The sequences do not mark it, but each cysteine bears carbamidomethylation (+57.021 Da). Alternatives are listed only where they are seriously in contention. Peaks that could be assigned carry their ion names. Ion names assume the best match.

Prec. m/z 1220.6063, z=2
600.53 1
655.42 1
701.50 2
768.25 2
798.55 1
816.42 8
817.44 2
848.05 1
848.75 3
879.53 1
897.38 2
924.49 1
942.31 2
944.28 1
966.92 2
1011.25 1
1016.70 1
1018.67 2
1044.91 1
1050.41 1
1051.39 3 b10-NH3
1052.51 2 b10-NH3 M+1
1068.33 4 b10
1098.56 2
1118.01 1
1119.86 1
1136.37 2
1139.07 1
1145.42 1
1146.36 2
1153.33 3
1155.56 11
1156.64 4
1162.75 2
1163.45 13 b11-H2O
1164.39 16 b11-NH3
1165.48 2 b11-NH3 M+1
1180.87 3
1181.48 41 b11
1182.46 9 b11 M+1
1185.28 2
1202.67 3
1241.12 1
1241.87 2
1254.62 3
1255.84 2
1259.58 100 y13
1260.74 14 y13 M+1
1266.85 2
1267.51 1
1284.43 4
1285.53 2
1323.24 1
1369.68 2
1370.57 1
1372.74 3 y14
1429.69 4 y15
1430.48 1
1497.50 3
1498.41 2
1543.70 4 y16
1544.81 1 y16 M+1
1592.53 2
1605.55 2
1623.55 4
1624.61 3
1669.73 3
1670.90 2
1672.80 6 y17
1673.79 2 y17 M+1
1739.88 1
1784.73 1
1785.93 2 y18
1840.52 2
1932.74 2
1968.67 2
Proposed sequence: SDYAAFIENGIPSGGLFTGAEVPK
Confidence in the match: 0.99
Precursor mass error: +0.9 ppm
Cleavages seen: 6 of 23
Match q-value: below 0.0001

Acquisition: The sample under study is from Verticillium longisporum. The study compares the secreted proteins (exoproteome) of the vascular plant pathogen Verticillium longisporum grown in different media, including non-plant media, pectin-rich simulated xylem medium and xylem sap extracted from Brassica napus. Pre-grown mycelium was shifted into each medium for four days, and supernatant proteins were analysed by gel-based label-free LC-MS/MS. Experimental condition: strain: Vl43; material: culture supernatant (exoproteome); medium: simulated xylem medium; time: 4 days in test medium after 4 days pre-culture. Protein digestion was performed with trypsin. Spectra were recorded on LTQ Orbitrap Velos using CID fragmentation. MS2 resolution: low (0.5 m/z tolerance).